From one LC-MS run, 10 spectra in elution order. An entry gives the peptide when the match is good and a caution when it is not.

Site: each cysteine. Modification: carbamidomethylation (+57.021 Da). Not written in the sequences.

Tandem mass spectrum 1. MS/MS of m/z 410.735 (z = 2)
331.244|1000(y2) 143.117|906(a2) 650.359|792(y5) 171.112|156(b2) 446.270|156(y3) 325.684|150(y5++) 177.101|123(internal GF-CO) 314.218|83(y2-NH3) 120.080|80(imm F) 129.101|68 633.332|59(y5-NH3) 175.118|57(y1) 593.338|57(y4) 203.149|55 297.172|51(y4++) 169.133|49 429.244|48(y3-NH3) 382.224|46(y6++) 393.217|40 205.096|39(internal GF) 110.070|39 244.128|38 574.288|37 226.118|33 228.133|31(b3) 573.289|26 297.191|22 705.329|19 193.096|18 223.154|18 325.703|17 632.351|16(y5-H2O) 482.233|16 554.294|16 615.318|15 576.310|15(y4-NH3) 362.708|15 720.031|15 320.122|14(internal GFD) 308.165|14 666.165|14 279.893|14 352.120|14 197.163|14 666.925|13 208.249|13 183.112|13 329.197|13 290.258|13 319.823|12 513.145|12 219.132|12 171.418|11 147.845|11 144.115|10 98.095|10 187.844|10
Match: GLGFDK[Dimethyl]R
Confidence: leaning
Other candidates: GLGFDKR[Dimethyl], doubtful
The fragments leave the site open.
Neutral mass: 819.455 Da

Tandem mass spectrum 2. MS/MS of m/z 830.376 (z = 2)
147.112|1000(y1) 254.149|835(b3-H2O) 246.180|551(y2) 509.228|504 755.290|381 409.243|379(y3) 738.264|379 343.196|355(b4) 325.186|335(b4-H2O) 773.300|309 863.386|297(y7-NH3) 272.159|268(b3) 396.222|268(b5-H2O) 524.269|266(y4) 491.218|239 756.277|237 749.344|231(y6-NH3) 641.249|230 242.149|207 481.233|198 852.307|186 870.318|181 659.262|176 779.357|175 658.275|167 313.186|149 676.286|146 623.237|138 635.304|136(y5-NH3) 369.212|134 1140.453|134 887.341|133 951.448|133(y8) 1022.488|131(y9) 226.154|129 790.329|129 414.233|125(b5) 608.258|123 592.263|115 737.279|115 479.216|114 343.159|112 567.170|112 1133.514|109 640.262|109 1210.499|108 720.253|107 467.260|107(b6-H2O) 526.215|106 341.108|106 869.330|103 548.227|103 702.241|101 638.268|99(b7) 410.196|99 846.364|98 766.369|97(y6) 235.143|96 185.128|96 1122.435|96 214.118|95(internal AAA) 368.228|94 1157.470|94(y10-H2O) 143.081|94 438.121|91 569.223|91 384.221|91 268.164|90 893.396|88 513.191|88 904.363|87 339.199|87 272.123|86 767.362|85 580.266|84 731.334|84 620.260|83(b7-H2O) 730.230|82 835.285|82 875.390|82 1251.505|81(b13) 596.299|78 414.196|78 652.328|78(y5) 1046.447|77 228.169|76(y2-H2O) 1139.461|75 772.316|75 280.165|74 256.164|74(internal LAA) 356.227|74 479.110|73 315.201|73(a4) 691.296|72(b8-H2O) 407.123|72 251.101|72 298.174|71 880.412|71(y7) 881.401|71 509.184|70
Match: ASLAAAEAANNQDYVK with an aluminium ion in place of three protons (+23.958 Da) (unlocalised)
Confidence: fairly confident
Neutral mass: 1658.737 Da

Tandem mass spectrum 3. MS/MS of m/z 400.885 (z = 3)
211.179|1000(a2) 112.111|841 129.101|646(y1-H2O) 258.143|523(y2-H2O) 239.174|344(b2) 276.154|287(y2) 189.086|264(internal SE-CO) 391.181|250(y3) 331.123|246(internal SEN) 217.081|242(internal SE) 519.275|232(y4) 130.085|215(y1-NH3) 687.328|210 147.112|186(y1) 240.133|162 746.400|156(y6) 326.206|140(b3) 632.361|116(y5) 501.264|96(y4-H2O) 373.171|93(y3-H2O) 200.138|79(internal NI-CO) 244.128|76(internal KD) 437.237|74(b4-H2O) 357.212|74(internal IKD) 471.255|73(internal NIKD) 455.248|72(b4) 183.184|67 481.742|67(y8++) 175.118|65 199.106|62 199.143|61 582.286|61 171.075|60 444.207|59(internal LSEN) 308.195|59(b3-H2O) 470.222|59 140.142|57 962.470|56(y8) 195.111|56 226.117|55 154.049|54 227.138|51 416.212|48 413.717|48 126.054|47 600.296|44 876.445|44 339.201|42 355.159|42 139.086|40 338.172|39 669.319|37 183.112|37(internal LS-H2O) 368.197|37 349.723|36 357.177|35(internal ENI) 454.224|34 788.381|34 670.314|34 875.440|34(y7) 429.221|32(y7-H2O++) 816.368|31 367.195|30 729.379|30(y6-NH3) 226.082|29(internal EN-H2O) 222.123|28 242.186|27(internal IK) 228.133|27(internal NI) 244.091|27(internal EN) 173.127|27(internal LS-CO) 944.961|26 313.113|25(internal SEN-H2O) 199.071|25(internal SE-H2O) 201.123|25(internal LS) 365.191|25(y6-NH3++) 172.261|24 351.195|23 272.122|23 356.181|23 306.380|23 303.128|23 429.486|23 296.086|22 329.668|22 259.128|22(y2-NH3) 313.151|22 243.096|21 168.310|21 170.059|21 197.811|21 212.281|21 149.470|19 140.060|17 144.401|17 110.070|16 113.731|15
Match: [Delta:H(2)C(2)]-VLSENIKDEK
Confidence: fairly confident
Share of listed intensity explained: 67%
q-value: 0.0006
Neutral mass: 1199.633 Da

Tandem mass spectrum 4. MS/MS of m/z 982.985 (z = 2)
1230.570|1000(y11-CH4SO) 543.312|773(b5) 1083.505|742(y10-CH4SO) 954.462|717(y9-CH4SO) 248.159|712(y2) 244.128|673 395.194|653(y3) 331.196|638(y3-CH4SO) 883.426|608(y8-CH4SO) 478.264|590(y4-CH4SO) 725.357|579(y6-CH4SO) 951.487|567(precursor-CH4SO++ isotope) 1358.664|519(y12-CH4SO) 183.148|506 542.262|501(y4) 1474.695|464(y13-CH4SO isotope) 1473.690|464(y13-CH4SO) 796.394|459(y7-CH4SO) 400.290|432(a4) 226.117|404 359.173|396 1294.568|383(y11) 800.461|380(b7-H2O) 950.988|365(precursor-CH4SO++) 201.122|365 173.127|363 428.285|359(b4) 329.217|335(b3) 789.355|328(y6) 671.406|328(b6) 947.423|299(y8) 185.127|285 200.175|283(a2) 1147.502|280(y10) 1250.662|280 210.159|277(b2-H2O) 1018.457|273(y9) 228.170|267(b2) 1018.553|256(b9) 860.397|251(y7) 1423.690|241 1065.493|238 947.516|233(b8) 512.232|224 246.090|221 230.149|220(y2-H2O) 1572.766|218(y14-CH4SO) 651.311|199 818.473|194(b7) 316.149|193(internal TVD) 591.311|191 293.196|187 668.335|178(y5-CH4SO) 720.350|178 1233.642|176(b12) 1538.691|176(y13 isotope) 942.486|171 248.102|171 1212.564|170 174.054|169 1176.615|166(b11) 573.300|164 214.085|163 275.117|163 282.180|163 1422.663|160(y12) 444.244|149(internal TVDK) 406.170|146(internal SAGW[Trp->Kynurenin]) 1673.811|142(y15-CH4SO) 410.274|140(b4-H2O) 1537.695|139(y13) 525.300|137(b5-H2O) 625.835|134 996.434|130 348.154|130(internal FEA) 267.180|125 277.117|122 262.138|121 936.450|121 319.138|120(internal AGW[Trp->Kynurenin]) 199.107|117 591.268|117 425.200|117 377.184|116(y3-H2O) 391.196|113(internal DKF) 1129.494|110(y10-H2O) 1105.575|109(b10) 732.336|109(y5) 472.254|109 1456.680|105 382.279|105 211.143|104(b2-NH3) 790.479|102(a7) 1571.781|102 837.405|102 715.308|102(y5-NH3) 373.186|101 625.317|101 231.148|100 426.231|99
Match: KVTVDKFEASAGW[Trp->Kynurenin]FM[Oxidation]TK
Confidence: fairly confident
Share of listed intensity explained: 70%
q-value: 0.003
Neutral mass: 1963.955 Da

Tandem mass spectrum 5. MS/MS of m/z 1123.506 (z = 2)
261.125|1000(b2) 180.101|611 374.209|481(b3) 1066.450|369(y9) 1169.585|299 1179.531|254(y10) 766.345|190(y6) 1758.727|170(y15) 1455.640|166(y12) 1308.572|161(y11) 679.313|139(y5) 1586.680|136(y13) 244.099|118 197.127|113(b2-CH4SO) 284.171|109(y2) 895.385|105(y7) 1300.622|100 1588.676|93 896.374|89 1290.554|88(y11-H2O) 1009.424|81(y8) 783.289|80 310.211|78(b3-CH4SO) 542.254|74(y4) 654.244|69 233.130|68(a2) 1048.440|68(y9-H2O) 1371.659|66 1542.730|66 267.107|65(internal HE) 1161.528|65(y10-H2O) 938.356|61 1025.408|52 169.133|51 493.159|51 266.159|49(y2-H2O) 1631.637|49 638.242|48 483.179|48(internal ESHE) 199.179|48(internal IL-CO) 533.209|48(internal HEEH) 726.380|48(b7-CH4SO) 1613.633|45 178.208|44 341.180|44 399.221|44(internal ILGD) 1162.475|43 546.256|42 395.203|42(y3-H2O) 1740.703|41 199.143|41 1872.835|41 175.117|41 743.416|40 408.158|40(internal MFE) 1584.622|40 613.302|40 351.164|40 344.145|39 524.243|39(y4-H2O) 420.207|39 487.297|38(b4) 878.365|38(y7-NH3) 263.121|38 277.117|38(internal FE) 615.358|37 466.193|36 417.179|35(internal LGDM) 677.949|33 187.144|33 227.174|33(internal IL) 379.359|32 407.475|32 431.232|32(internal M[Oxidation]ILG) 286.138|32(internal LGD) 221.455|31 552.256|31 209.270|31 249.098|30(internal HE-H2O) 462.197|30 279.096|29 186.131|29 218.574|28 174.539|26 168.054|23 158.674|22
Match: IM[Oxidation]ILGDMFELGNESHEEHK via the M+1 peak
Confidence: fairly confident
Share of listed intensity explained: 60%
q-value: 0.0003
Neutral mass: 2244.997 Da (M+1 peak)

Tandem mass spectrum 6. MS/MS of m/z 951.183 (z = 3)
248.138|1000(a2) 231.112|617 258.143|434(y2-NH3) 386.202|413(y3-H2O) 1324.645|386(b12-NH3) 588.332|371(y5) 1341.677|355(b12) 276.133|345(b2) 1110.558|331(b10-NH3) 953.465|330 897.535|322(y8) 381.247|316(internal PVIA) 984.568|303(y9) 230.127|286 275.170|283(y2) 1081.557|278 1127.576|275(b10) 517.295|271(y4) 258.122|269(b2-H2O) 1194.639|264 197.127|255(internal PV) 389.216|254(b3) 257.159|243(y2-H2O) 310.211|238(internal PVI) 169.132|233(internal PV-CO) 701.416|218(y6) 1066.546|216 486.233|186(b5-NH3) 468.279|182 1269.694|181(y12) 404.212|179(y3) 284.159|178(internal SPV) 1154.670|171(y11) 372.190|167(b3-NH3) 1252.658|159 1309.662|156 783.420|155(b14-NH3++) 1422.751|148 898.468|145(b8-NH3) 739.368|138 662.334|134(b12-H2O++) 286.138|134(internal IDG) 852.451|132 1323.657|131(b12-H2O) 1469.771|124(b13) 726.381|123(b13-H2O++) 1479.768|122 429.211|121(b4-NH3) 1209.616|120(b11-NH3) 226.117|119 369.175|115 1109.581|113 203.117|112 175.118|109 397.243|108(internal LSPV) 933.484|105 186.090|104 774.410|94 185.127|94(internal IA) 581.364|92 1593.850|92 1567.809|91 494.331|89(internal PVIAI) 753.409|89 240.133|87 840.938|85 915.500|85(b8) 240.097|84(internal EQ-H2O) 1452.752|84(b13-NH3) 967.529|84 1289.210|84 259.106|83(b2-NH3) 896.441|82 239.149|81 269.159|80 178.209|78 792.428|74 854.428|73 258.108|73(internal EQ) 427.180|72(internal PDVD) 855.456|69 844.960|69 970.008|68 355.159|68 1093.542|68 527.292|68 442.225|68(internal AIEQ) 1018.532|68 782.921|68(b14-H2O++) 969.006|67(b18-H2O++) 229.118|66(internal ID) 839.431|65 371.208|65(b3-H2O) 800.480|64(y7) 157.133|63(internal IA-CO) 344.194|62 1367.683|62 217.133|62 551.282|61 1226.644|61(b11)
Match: QFLGGLE[Methyl]RPDVDKIDGLSPVIAIEQK
Confidence: fairly confident
Share of listed intensity explained: 65%
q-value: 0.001
Neutral mass: 2850.527 Da

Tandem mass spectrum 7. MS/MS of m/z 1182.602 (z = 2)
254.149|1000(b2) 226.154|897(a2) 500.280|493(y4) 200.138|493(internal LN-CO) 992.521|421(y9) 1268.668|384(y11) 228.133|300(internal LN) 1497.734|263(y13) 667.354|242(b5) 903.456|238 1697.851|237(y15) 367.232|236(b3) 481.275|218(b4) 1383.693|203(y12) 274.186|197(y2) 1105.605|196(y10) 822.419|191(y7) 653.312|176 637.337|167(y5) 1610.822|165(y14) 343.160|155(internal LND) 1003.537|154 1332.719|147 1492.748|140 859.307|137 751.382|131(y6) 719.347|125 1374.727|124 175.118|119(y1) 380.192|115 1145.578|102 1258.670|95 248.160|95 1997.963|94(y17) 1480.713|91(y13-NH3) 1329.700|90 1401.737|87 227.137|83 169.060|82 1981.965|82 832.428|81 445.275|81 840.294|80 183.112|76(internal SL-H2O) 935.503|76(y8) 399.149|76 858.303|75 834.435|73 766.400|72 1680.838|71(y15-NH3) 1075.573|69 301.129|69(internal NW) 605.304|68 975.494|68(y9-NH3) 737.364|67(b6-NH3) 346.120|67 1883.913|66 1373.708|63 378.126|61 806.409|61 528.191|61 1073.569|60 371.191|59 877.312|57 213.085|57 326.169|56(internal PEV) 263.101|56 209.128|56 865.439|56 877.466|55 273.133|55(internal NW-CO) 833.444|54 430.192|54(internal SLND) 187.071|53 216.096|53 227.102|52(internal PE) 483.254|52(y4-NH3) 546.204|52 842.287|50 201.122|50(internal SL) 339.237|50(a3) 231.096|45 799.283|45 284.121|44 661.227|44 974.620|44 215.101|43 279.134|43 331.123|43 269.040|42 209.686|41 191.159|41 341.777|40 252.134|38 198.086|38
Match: [Delta:H(2)C(2)]-NILNWSLNDYLGLANHPEVR
Confidence: fairly confident
Share of listed intensity explained: 63%
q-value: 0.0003
Neutral mass: 2363.189 Da

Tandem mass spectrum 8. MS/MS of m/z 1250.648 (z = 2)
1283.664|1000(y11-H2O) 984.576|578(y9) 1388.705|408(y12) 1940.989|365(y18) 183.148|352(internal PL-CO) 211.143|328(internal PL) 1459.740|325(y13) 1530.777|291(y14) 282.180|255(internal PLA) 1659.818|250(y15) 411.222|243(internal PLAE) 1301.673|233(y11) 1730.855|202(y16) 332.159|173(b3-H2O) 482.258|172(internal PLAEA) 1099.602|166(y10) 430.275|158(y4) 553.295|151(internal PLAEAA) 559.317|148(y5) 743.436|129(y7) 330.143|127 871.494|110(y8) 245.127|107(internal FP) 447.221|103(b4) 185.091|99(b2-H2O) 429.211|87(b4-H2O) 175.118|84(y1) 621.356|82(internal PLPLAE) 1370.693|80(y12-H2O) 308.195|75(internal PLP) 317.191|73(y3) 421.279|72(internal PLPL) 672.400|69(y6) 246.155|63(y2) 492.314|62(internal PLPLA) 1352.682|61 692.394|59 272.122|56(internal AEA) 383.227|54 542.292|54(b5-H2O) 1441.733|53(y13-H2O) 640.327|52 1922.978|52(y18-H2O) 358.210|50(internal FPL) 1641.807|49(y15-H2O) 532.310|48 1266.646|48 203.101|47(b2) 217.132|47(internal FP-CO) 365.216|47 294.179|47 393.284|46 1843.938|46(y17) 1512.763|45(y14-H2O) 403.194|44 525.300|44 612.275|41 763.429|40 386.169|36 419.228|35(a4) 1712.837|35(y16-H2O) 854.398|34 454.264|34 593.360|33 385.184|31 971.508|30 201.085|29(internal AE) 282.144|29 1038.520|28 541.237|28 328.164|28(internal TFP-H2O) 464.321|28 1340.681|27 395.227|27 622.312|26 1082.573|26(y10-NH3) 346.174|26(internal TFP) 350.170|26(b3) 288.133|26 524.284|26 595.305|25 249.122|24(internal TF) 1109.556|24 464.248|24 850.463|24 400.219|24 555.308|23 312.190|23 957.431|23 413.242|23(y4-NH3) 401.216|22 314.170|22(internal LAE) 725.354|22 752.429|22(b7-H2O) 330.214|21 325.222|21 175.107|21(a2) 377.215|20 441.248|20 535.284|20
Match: TTFPLPLAEAASW[Oxidation]DLQAIELAAR
Confidence: fairly confident
Share of listed intensity explained: 84%
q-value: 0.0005
Neutral mass: 2499.281 Da

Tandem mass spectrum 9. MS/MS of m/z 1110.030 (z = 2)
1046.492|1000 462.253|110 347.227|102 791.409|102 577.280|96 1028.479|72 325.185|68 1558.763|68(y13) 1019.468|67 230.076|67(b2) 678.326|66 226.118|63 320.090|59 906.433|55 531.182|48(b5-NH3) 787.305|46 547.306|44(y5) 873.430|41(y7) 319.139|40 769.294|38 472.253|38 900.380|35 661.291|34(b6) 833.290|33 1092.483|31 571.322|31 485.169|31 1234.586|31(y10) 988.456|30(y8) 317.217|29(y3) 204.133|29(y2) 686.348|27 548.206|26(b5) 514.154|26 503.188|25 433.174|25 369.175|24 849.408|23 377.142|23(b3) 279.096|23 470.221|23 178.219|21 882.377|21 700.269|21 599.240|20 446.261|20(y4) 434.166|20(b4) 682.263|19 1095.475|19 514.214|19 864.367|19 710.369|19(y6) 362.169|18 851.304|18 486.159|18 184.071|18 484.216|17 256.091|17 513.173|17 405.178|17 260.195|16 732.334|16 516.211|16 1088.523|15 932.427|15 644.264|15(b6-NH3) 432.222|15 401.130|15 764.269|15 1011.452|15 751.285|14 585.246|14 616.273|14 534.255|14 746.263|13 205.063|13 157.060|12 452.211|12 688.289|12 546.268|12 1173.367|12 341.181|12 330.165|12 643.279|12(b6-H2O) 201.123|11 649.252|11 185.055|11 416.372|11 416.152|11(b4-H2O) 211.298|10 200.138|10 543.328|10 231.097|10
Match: NN[Deamidated]FGNLPQVFVDYYTELGK
Confidence: leaning
Other candidates: N[Deamidated]NFGNLPQVFVDYYTELGK, doubtful
The fragments leave the site open.
Neutral mass: 2218.045 Da

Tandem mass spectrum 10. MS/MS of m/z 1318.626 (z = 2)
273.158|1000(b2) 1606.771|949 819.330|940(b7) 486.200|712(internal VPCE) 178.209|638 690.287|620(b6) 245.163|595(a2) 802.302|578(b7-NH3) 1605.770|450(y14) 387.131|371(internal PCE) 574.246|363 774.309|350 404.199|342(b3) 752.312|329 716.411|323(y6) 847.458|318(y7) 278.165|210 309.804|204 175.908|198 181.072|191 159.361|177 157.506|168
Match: [Delta:H(2)C(2)]-VFMDNGELVPCEVTTAMLIDEVK
Confidence: tentative
Neutral mass: 2635.237 Da

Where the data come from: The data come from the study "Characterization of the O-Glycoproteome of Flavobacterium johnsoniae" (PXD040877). The sample comes from Flavobacterium johnsoniae UW101. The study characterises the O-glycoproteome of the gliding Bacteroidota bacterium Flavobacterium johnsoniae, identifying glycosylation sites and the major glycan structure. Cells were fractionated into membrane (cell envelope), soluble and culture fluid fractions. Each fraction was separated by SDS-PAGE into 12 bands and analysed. Conditions of this sample: strain: UW101; material: soluble fraction; extract: SDS-PAGE gel bands, trypsin digest. enzyme=trypsin. The instrument in this experiment was Orbitrap Fusion Lumos.